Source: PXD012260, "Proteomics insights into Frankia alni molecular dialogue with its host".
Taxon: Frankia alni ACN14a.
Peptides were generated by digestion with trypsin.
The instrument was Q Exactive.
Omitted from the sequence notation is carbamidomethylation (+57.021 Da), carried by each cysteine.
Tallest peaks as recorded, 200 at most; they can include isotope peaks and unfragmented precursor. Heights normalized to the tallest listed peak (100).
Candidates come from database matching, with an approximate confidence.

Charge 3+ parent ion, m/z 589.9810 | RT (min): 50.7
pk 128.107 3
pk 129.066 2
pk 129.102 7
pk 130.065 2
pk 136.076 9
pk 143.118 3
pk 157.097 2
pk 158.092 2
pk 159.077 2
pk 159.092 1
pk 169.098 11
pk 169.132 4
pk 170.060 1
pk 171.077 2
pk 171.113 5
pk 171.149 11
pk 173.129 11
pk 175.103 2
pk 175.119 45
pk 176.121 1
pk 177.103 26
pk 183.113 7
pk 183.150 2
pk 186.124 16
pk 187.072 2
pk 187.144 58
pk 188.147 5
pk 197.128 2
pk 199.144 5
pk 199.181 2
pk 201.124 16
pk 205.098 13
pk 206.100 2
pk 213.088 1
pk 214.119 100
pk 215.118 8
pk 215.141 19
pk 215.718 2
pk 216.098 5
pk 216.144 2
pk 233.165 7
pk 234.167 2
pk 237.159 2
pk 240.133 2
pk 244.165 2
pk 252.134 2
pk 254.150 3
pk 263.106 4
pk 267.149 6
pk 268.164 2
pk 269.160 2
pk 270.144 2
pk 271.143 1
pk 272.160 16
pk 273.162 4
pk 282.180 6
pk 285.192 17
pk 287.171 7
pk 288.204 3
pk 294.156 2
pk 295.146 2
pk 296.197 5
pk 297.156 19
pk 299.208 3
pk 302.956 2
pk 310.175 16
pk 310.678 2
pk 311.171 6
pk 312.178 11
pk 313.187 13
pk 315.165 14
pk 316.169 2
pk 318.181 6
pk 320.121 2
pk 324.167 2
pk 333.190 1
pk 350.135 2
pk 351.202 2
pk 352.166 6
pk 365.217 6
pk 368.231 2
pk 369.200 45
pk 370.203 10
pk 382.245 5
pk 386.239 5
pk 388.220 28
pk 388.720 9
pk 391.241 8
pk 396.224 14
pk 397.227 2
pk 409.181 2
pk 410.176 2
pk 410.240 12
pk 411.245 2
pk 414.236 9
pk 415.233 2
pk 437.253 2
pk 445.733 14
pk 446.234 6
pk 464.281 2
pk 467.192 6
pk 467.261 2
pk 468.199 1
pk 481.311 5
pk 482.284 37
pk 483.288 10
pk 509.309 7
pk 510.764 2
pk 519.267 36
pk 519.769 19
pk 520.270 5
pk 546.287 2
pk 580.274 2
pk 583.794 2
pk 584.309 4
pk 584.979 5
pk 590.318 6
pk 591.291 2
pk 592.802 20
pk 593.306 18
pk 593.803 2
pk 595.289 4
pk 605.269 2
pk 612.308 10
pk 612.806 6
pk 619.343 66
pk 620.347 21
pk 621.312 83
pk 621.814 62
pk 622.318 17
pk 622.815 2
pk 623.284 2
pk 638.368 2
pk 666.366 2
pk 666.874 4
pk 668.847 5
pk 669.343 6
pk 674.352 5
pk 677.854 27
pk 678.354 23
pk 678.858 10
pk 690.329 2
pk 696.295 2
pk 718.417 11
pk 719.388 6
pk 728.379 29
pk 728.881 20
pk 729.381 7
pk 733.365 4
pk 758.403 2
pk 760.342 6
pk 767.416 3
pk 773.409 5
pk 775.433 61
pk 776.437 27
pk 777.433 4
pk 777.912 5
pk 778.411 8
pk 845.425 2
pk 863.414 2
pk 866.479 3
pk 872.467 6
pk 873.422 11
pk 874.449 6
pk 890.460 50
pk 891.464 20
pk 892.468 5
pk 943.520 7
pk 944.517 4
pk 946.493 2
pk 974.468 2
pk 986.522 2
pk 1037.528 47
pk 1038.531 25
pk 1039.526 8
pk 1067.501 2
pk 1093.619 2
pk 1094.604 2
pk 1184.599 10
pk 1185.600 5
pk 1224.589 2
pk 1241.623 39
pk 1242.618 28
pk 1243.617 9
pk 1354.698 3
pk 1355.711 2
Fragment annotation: 129.102 int(GV-CO); 143.118 int(IG-CO); 157.097 int(GV); 158.092 y1-NH3; 171.113 int(IG); 171.149 int(VV-CO); 173.129 int(VT-CO); 175.119 y1; 176.121 y1 iso1; 177.103 int(GF-CO); 183.113 int(VT-H2O); 186.124 a3; 187.144 int(TI-CO); 188.147 int(TI-CO) iso1; 197.128 int(TI-H2O); 199.144 int(VV); 201.124 int(VT); 205.098 int(GF); 206.100 int(GF) iso1; 214.119 b3; 215.141 int(TI); 216.144 int(TI) iso1; 254.150 int(TIG-H2O); 267.149 int(FF-CO); 272.160 int(TIG); 273.162 int(TIG) iso1; 285.192 a4; 294.156 int(GVH); 295.146 int(FF); 310.175 y5^2; 310.678 y5^2 iso1; 312.178 y2; 313.187 b4; 318.181 int(IGF); 320.121 int(FDG); 352.166 int(GFF); 369.200 y3; 370.203 y3 iso1; 386.239 a5; 388.220 y7^2; 388.720 y7^2 iso1; 396.224 b5-H2O; 397.227 b5-H2O iso1; 409.181 int(DGVH); 414.236 b5; 445.733 y8^2; 446.234 y8^2 iso1; 467.192 int(GFFD); 468.199 int(GFFD) iso1; 482.284 y4; 483.288 y4 iso1; 509.309 b6-H2O; 519.267 y9^2; 519.769 y9^2 iso1; 520.270 y9^2 iso2; 583.794 y10-H2O^2; 584.309 parent-NH3^3; 592.802 y10^2; 593.306 y10^2 iso1; 593.803 y10^2 iso2; 612.308 y11-H2O^2; 612.806 y11-H2O^2 iso1; 619.343 y5; 620.347 y5 iso1; 621.312 y11^2; 621.814 y11^2 iso1; 622.318 y11^2 iso2; 622.815 y11^2 iso3; 668.847 y12-H2O^2; 669.343 y12-NH3^2; 677.854 y12^2; 678.354 y12^2 iso1; 678.858 y12^2 iso2; 718.417 y6; 728.379 y13^2; 728.881 y13^2 iso1; 729.381 y13^2 iso2; 758.403 y7-NH3; 775.433 y7; 776.437 y7 iso1; 777.433 y7 iso2; 777.912 y14^2; 778.411 y14^2 iso1; 890.460 y8; 891.464 y8 iso1; 892.468 y8 iso2; 1037.528 y9; 1038.531 y9 iso1; 1039.526 y9 iso2; 1184.599 y10; 1185.600 y10 iso1; 1224.589 y11-NH3; 1241.623 y11; 1242.618 y11 iso1; 1243.617 y11 iso2; 1354.698 y12; 1355.711 y12 iso1
Shortlist:
1. GGVVTIGFFDGVHLGHR (99%)
Mods: none; Elemental formula: C81H122N24O21; Theoretical neutral mass: 1766.9216 Da; Mass error: -0.3 ppm; Species: Frankia alni; Measured neutral mass: 1766.921 Da